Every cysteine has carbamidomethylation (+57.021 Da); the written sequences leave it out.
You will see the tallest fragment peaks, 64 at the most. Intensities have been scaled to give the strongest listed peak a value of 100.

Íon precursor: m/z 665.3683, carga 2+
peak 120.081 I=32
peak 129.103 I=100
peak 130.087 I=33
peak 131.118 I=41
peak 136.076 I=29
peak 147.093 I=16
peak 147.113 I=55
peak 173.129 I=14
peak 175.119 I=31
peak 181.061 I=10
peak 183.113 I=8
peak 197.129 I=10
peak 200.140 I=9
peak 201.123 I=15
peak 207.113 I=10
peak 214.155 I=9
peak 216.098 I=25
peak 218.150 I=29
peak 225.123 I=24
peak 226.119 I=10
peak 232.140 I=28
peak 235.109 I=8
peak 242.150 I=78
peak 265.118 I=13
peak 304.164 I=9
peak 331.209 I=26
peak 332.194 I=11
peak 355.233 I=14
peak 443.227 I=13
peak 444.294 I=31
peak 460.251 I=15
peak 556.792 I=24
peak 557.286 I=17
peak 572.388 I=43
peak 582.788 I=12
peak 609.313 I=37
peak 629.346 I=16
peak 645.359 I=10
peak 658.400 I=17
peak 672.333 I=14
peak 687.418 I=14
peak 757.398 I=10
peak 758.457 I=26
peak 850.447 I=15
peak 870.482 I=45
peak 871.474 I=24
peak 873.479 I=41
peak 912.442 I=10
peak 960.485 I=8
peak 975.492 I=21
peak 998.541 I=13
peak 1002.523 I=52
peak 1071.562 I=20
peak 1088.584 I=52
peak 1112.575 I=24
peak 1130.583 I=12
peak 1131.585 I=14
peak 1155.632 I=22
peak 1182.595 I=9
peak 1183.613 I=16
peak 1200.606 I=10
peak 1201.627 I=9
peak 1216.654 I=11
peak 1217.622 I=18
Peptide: IQLFRPDQNAK
Confidence: near certain, 99%
Formula: C59H96N18O17
Calculated monoisotopic mass: 1328.7201 Da
Mass error: +1.5 ppm
Explained intensity: 50%
Cleavages seen: 8 of 10
Measured neutral mass: 1328.722 Da
Residues the ladder does not order: F4-R5, P6-D7
Peaks accounted for:
peak 120.081 I=32 <Imm-F>
peak 129.103 I=100 <y1-18>
peak 130.087 I=33 <y1-17>
peak 131.118 I=41 <none>
peak 136.076 I=29 <none>
peak 147.093 I=16 <none>
peak 147.113 I=55 <y1>
peak 173.129 I=14 <none>
peak 175.119 I=31 <none>
peak 181.061 I=10 <none>
peak 183.113 I=8 <none>
peak 197.129 I=10 <none>
peak 200.140 I=9 <y2-18>
peak 201.123 I=15 <y2-17>
peak 207.113 I=10 <none>
peak 214.155 I=9 <a2>
peak 216.098 I=25 <none>
peak 218.150 I=29 <y2>
peak 225.123 I=24 <b2-17>
peak 226.119 I=10 <none>
peak 232.140 I=28 <none>
peak 235.109 I=8 <none>
peak 242.150 I=78 <b2>
peak 265.118 I=13 <none>
peak 304.164 I=9 <none>
peak 331.209 I=26 <none>
peak 332.194 I=11 <y3>
peak 355.233 I=14 <b3>
peak 443.227 I=13 <y4-17>
peak 444.294 I=31 <none>
peak 460.251 I=15 <y4>
peak 556.792 I=24 <b9^2+>
peak 557.286 I=17 <none>
peak 572.388 I=43 <none>
peak 582.788 I=12 <none>
peak 609.313 I=37 <none>
peak 629.346 I=16 <none>
peak 645.359 I=10 <none>
peak 658.400 I=17 <b5>
peak 672.333 I=14 <y6>
peak 687.418 I=14 <none>
peak 757.398 I=10 <none>
peak 758.457 I=26 <none>
peak 850.447 I=15 <none>
peak 870.482 I=45 <b7>
peak 871.474 I=24 <none>
peak 873.479 I=41 <none>
peak 912.442 I=10 <none>
peak 960.485 I=8 <none>
peak 975.492 I=21 <y8>
peak 998.541 I=13 <b8>
peak 1002.523 I=52 <none>
peak 1071.562 I=20 <y9-17>
peak 1088.584 I=52 <y9>
peak 1112.575 I=24 <b9>
peak 1130.583 I=12 <none>
peak 1131.585 I=14 <none>
peak 1155.632 I=22 <a10>
peak 1182.595 I=9 <none>
peak 1183.613 I=16 <b10>
peak 1200.606 I=10 <none>
peak 1201.627 I=9 <none>
peak 1216.654 I=11 <y10>
peak 1217.622 I=18 <none>

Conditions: Experimental condition: organism: Clostridium kluyveri-dominated enrichment culture; material: cell pellet; medium: mineral medium. The protein sample was treated with trypsin for digestion. Which instrument and fragmentation? Q Exactive and HCD.